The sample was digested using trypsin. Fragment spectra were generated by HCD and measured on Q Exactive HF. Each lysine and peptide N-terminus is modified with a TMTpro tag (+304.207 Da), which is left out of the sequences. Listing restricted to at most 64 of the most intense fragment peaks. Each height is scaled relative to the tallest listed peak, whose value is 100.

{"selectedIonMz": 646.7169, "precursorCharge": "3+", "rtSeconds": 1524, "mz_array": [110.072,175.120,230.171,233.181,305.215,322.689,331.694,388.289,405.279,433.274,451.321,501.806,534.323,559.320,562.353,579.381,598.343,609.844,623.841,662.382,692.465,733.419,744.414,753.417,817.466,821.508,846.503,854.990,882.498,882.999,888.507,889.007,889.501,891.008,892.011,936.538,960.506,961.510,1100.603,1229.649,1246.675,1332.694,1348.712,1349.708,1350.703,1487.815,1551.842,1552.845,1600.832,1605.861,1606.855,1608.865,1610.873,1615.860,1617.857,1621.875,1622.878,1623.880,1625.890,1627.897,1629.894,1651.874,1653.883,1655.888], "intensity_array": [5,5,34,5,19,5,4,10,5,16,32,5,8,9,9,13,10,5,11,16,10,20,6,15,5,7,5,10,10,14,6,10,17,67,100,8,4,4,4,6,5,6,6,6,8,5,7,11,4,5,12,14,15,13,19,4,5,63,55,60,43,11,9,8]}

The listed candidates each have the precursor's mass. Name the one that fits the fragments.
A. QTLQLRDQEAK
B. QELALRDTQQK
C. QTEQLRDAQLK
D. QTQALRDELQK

D, namely QTQALRDELQK. Per candidate, the matched b and y ions number 5 for A, 5 for B, 8 for C and 16 for D.

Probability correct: 99%
Explained peaks: 451.321 [y1], 733.419 [b4], 305.215 [tag ion], 433.274 [b1], 662.382 [b3], 579.381 [y2], 623.841 [b8^2+], 692.465 [y3], 559.320 [b7^2+], 562.353 [y2-NH3], 534.323 [b2], 936.538 [y5], 821.508 [y4], 744.414 [b10^2+], 1229.649 [b8-NH3], 1487.815 [b10], 405.279 [a1], 501.806 [b6^2+], 1246.675 [b8], 846.503 [b5], 1100.603 [b7-NH3]